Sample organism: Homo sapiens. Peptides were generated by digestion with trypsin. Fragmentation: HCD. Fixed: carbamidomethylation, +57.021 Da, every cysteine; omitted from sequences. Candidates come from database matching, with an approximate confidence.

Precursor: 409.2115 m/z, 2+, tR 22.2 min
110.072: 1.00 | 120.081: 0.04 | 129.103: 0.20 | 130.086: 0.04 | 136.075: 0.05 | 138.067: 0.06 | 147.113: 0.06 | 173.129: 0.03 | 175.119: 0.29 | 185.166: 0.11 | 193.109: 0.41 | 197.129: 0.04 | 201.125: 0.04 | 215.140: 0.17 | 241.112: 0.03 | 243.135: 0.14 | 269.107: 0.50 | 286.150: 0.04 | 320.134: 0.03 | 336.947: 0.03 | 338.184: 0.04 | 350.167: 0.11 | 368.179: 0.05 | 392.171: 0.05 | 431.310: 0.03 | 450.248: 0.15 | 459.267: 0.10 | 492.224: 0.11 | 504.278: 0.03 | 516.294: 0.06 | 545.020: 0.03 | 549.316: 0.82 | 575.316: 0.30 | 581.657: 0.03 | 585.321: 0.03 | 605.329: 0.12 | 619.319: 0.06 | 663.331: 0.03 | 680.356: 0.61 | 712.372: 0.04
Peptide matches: {"HMVFQR": 0.90}
Theoretical neutral mass: 816.4065 Da
Precursor mass error: +2.4 ppm
Intensity explained: 60%
Backbone bonds with an ion: 4 of 5
Source protein: Patatin-like phospholipase domain-containing protein 6 (PNPLA6, Q8IY17)
Location: 210-215
Organism: Homo sapiens
Observed mass: 816.408 Da
Residues whose order the peaks leave open: F4-Q5
Peak identities: 110.072 Imm-H; 120.081 Imm-F; 175.119 y(1); 241.112 a(2); 269.107 b(2); 286.150 y(2)-NH3; 350.167 b(3)-H2O; 368.179 b(3); 450.248 y(3); 549.316 y(4); 663.331 y(5)-NH3; 680.356 y(5)